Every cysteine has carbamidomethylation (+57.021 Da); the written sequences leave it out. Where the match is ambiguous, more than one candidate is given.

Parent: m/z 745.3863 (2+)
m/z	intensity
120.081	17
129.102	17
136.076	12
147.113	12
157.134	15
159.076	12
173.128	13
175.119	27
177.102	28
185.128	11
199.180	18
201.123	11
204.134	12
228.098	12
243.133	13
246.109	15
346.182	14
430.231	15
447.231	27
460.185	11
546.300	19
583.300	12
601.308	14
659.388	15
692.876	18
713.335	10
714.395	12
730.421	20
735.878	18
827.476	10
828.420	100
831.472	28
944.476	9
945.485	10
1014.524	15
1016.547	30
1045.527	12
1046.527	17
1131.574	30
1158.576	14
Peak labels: 175.119 [y1 +R], 346.182 [y4 +GGG], 447.231 [y5 +T], 546.300 [y6 +V], 659.388 [y7 +L], 730.421 [y8 +A], 831.472 [y9 +T], 1016.547 [y11 +GQ], 1131.574 [y12 +D], 159.076 [b2 +SA], 246.109 [b3 +S], 944.476 [b10], 228.098 [b3-H2O], 945.485 [b10+i]
Likeliest peptide: SASLDGQTALVTGGGR
Probability correct: 99%
Chemical formula: C60H104N20O24 | Calculated monoisotopic mass: 1488.7532 Da | Precursor mass error: +3.2 ppm | Cleavages seen: 11 of 15 | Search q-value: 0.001 | Measured neutral mass: 1488.758 Da | Peptide ends: one end was not made by the enzyme | Residues whose order the peaks leave open: S1-A2, G6-Q7

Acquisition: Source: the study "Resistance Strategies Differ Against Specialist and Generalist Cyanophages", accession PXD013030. Sample details: organism: Synechococcus; treatment: cyanophage infection. Digest: trypsin. Run on Q Exactive, fragmented with HCD.